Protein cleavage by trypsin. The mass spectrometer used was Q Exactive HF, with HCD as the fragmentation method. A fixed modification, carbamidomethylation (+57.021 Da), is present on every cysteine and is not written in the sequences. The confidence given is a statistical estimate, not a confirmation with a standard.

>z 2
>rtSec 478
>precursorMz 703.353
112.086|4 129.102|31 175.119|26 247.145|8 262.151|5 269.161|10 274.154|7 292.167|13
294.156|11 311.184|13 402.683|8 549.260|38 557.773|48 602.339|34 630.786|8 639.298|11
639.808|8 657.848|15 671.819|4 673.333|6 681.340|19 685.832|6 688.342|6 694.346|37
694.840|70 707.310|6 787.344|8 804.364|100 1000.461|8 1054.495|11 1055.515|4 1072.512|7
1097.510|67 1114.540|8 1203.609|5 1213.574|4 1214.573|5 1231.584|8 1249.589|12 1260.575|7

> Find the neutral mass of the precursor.
1404.691 Da, from (m/z − 1.00728) × 2.

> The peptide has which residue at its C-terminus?
R (arginine).

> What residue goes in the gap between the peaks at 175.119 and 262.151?
The distance between the peaks is 87.032, which fits the residue mass of serine (S), 87.032.

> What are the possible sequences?
* KYPGRPPSCTSR - confident

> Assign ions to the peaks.
175.119 = y1; 262.151 = y2; 707.310 = y6; 804.364 = y7; 402.683 = y7^2; 1114.540 = y10; 557.773 = y10^2; 639.298 = y11^2; 292.167 = b2; 602.339 = b5; 1231.584 = b11; 787.344 = y7-NH3; 1000.461 = y9-NH3; 1097.510 = y10-NH3; 549.260 = y10-NH3^2; 1260.575 = y11-NH3; 630.786 = y11-NH3^2; 274.154 = b2-H2O; 1213.574 = b11-H2O; 1214.573 = b11-NH3; 694.346 = parent-H2O^2; 694.840 = parent-NH3^2; 311.184 = internal-PGR; 112.086 = immonium R-NH3

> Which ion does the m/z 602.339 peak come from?
m/z 602.339 is b5: the first 5 residues (KYPGR), charge 1+.

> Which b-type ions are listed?
b2, b5 and b11.

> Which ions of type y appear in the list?
y1, y2, y6, y7, y10 and y11.

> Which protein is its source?
Plakophilin-1 (PKP1, Q28161), residues 199 to 210.